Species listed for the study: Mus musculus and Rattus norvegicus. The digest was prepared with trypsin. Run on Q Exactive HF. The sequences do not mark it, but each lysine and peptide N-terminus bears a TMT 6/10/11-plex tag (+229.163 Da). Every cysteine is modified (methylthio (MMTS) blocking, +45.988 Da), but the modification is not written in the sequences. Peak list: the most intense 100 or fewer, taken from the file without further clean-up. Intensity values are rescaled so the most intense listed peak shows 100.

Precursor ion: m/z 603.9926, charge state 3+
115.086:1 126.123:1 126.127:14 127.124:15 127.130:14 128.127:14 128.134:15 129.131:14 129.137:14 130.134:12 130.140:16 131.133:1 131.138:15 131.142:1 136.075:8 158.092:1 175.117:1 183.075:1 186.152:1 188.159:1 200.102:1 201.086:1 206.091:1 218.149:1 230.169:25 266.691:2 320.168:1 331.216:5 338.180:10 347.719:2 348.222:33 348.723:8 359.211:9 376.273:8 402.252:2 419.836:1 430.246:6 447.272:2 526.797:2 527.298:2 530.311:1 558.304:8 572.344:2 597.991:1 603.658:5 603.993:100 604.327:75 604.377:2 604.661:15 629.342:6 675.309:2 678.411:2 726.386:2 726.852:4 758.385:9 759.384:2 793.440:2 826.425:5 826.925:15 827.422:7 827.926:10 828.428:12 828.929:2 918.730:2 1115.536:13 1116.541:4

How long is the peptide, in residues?
A total of 11 residues.

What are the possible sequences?
EAQAELEDYRK (confidence 99%)

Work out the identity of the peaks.
603.993  prec 3+
604.327  prec 3+ M+1
348.222  y3 2+
230.169  tag ion
130.140  reporter
127.124  reporter
128.134  reporter
131.138  reporter
604.661  prec 3+ M+2
128.127  reporter
126.127  reporter
129.137  reporter
129.131  reporter
127.130  reporter
1115.536  b8
130.134  reporter
359.211  b1
758.385  b5
348.723  y3 2+ M+1
376.273  y1
136.075  imm Y
558.304  b3
629.342  b4
430.246  b2
331.216  a1
1116.541  b8 M+1
526.797  y6 2+
726.386  y10 2+
678.411  y3-NH3
527.298  y6 2+ M+1
402.252  a2
266.691  y2 2+
793.440  y4-NH3
759.384  b5 M+1
597.991  prec-H2O 3+
200.102  internal AQ
320.168  internal YR
201.086  internal AE
530.311  a3
131.142  reporter
183.075  internal AE-H2O
131.133  reporter
126.123  reporter

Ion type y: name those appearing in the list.
y1, y2, y3, y6 and y10.

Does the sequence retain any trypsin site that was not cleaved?
1, C-terminal to R10.